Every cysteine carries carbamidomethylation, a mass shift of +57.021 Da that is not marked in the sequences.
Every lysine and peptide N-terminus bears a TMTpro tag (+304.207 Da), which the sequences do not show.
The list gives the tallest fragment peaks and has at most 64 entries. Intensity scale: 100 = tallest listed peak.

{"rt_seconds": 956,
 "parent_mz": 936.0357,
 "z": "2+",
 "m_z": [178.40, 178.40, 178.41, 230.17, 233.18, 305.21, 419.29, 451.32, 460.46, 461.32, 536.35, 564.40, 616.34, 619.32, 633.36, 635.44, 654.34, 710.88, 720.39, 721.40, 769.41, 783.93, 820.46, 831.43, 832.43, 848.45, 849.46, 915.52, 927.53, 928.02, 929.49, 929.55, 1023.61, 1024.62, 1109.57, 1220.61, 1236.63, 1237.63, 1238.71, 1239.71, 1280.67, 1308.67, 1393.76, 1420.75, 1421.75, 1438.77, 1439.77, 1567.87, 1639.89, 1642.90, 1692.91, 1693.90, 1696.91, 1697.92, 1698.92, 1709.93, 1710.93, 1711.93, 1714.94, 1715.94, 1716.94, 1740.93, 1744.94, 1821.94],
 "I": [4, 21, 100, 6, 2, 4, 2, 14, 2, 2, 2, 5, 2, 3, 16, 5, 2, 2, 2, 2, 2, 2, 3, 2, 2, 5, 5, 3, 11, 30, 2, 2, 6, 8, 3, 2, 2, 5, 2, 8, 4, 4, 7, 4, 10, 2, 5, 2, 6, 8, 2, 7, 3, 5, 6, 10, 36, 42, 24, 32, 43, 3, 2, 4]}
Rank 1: RGDSQPYQALK, strong
Modified residues: only the fixed ones; Monoisotopic mass: 1870.0558 Da; Precursor error: +0.6 ppm; Backbone bonds with an ion: 7 of 10; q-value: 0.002; Order not fixed by the main ion series: G2-D3, P6-Q8
Peak identities: 305.21 intact tag, 451.32 y_1, 461.32 b_1, 564.40 y_2, 616.34 b_3-NH3, 633.36 b_3, 635.44 y_3, 654.34 b_9^2, 710.88 b_10^2, 720.39 b_4, 820.46 a_5, 831.43 b_5-NH3, 848.45 b_5, 849.46 b_5 13C, 927.53 prec-NH3^2, 1023.61 y_6, 1236.63 b_8, 1238.71 y_8, 1420.75 b_10

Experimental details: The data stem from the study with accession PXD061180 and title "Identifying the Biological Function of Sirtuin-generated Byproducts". Origin (species): Homo sapiens. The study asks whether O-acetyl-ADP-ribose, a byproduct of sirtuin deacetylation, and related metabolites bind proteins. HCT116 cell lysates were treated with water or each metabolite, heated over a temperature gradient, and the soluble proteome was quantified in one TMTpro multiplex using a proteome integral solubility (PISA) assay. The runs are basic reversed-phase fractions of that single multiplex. The sample: strain: HCT116; material: cell lysate; extract: soluble fraction after 48-58 °C heat gradient; multiplexed treatments: water control, O-acetyl-ADP-ribose, ADP-ribose, nicotinamide, NAD, AMP (1 mM each). The digesting enzyme was trypsin. The measurements used Orbitrap Fusion Lumos as the mass spectrometer and HCD for fragmentation.